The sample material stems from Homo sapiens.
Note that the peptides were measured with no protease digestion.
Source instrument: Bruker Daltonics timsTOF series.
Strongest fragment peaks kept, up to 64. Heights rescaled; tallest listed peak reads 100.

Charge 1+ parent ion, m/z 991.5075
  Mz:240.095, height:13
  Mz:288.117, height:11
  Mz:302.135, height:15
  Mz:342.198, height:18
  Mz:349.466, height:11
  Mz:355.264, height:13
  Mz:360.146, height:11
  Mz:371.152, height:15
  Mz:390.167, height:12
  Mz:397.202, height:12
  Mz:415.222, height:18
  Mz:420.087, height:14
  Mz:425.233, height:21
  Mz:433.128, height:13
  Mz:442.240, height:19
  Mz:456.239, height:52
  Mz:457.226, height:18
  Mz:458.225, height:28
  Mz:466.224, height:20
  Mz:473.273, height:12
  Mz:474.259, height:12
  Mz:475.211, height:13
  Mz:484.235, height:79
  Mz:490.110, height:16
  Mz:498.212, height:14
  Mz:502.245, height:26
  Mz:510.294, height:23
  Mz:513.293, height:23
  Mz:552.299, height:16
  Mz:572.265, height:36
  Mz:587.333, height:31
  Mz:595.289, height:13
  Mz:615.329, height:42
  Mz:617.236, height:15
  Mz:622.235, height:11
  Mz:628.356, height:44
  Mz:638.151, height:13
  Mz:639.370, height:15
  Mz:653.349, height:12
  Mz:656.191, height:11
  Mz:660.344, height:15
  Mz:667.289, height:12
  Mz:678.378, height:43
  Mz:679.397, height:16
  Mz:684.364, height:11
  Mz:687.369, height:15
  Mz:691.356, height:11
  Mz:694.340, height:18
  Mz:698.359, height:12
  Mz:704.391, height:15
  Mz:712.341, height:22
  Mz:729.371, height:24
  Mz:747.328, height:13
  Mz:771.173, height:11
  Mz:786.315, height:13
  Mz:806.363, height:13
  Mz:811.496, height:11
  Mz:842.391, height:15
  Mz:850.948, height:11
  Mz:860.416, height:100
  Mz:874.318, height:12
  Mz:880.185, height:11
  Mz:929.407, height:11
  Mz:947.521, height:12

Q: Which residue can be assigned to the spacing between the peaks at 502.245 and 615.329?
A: For a gap of 113.084, the match is leucine or isoleucine (L/I), with residue mass 113.084.

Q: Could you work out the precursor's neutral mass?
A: It comes to 990.500 Da, via (m/z − 1.00728) × 1.

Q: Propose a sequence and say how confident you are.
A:
- SEATLLNML (99%)

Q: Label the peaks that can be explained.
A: y6 (704.391), b3 (288.117), b5 (502.245), b6 (615.329), b7 (729.371), b8 (860.416), y6-NH3 (687.369), b4-H2O (371.152), b5-H2O (484.235), b7-NH3 (712.341), b8-H2O (842.391), a5 (474.259), a6 (587.333), internal-EAT (302.135)

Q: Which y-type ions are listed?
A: y6.

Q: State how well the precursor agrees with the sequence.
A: The calculated m/z equals 991.5129; accordingly, the error equals -5.4 ppm.

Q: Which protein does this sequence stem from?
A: Putative ribosomal protein uL10-like (RPLP0P6, Q8NHW5), residues 170 to 178 (not unique: other genes encoding it, 1).

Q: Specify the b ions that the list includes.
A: b3, b5, b6, b7 and b8.